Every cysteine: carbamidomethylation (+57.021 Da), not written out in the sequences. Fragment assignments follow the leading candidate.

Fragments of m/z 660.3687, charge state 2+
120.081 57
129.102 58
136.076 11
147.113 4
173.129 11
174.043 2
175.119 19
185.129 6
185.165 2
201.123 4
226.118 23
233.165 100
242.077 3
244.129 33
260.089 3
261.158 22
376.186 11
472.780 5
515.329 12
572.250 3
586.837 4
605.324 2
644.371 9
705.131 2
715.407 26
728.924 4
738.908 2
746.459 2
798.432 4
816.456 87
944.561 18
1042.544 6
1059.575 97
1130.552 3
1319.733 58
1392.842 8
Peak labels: [(175.119, "y_1 +R"), (515.329, "y_4 +NLI"), (644.371, "y_5 +E"), (715.407, "y_6 +A"), (816.456, "y_7 +T"), (944.561, "y_8 +K"), (472.780, "y_8++"), (1059.575, "y_9 +D"), (586.837, "y_10++ +I"), (261.158, "b_2 +FI"), (376.186, "b_3 +D"), (605.324, "b_5 +KT"), (1042.544, "y_9-NH3"), (233.165, "a_2"), (1319.733, "precursor"), (244.129, "internal DK"), (120.081, "imm(F)")]
Proposed sequence: FIDKTAENLIR
Match probability: 0.99
Error: -1.3 ppm
Share of listed intensity explained: 78%
Backbone bonds with an ion: 8 of 10
Protein match: Uncharacterized protein (NVIE_018820, A0A060HKX6)
Species: Nitrososphaera viennensis
Residues the ladder does not order: N8-I10

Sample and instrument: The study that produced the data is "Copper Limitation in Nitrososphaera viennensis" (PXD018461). The specimen is from Nitrososphaera viennensis EN76. Recorded for this sample: strain: EN76; material: cells; treatment: copper limitation (TETA chelator); time: 13 days; extract: TRIzol protein extract. Digestion enzyme: trypsin. The experiment used Q Exactive Plus as its mass spectrometer. Multiply charged fragments may be listed at their singly charged m/z, since the data were charge-deconvoluted.